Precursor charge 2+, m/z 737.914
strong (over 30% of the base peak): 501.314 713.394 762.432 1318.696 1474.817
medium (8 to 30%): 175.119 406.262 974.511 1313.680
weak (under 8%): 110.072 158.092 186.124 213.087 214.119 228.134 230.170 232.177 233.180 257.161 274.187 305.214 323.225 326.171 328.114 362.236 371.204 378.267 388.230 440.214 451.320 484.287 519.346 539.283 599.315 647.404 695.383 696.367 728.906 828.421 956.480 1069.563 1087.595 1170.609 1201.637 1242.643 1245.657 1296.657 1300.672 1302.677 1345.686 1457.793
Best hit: (tmtpro)-TLQDPDLNVR (confidence 99%)
Modifications: a TMTpro tag on the N-terminus
Formula: C57[13C]7H108N16[15N]2O21
Calculated monoisotopic mass: 1473.8112 Da
Backbone bonds with an ion: 8 of 9
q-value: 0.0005
Organism: Python bivittatus
Observed mass: 1473.813 Da
Residues the ladder does not order: P5-D6
Fragment matches: 175.119 is y1; 274.187 is y2; 388.230 is y3; 501.314 is y4; 713.394 is y6; 828.421 is y7; 956.480 is y8; 1069.563 is y9; 406.262 is b1; 519.346 is b2; 647.404 is b3; 762.432 is b4; 974.511 is b6; 1087.595 is b7; 1201.637 is b8; 158.092 is y1-NH3; 257.161 is y2-NH3; 371.204 is y3-NH3; 484.287 is y4-NH3; 599.315 is y5-NH3; 695.383 is y6-H2O; 696.367 is y6-NH3; 378.267 is a1; 728.906 is prec-H2O^2; 1474.817 is prec; 186.124 is internal NV-CO; 213.087 is internal DP; 214.119 is internal NV; 228.134 is internal LN; 326.171 is internal PDL; 328.114 is internal DPD; 440.214 is internal PDLN; 539.283 is internal PDLNV; 305.214 is tag ion

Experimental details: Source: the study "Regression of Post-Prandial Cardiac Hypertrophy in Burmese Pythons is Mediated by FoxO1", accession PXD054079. The analysed material came from Python bivittatus. Sample conditions: material: heart ventricle tissue; mixed: pooled feeding timepoints (TMT multiplex). Protein digestion was performed with trypsin. MS instrument: Q Exactive HF-X. Multiply charged fragments may be listed at their singly charged m/z, since the data were charge-deconvoluted.